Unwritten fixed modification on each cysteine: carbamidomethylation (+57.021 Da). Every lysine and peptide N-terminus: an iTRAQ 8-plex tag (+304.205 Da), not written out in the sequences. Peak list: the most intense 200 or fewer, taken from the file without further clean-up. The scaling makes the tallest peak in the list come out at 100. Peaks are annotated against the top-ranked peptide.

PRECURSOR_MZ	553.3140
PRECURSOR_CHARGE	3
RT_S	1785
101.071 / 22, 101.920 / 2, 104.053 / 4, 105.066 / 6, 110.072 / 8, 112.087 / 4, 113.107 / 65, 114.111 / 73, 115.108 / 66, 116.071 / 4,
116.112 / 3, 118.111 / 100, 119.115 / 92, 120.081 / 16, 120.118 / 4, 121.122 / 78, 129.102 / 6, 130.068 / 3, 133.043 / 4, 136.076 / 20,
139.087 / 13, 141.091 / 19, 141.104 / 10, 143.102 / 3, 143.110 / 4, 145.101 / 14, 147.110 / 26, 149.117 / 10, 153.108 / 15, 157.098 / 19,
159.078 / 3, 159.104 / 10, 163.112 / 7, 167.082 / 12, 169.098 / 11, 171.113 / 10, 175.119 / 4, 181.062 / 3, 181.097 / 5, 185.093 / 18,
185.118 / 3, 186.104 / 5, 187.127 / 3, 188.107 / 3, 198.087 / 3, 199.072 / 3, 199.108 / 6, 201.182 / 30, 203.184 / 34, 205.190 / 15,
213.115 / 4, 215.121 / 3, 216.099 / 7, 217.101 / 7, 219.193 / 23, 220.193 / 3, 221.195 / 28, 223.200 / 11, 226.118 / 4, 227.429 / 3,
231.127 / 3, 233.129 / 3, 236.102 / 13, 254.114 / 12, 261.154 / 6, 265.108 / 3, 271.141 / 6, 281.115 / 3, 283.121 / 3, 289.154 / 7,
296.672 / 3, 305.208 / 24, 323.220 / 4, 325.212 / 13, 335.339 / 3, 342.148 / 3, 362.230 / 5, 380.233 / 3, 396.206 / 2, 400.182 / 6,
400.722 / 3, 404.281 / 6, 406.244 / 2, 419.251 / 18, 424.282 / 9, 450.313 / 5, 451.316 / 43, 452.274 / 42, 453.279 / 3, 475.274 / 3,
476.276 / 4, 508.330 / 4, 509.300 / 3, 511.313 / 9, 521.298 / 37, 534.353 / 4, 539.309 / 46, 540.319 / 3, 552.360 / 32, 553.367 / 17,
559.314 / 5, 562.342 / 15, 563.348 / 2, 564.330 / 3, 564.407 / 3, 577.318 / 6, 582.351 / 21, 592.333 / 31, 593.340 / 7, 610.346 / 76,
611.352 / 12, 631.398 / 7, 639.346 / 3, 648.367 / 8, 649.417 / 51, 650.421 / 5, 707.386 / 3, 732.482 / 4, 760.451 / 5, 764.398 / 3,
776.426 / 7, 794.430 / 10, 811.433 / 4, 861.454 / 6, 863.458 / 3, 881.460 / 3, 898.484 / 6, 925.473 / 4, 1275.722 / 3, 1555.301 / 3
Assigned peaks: 451.316 is y1 +K; 649.417 is y3 +PT; 325.212 is y3(2+); 476.276 is y6(2+) +SSQ; 452.274 is b1 +F; 539.309 is b2 +S; 610.346 is b3 +A; 794.430 is b5 +PS; 881.460 is b6 +S; 534.353 is y2-H2O; 631.398 is y3-H2O; 760.451 is y4-NH3; 380.233 is y4-H2O(2+); 521.298 is b2-H2O; 592.333 is b3-H2O; 776.426 is b5-H2O; 863.458 is b6-H2O; 424.282 is a1; 511.313 is a2; 582.351 is a3; 400.182 is int(PSSQ); 101.071 is Imm-Q; 305.208 is intact tag; 113.107 is tag reporter; 114.111 is tag reporter; 115.108 is tag reporter; 116.112 is tag reporter; 118.111 is tag reporter; 119.115 is tag reporter; 120.118 is tag reporter; 121.122 is tag reporter; 453.279 is b1 iso1; 593.340 is b3-H2O iso1; 611.352 is b3 iso1; 650.421 is y3 iso1
Leading candidate: FSAPSSQPTK
Certainty: 99%
Next best: none in contention
Modifications: only the fixed ones
Theoretical neutral mass: 1656.9296 Da
Explained intensity: 57%
Bonds covered: 8 of 9
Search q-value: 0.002
Observed mass: 1656.920 Da
Order not fixed by the main ion series: P8-T9

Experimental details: Origin (species): Capra hircus. Conditions of this sample: strain: Anhui white goat; material: ovary; itraq mix: prepubertal and pubertal ovaries. Peptides were generated by digestion with trypsin. Instrument of acquisition: Q Exactive HF.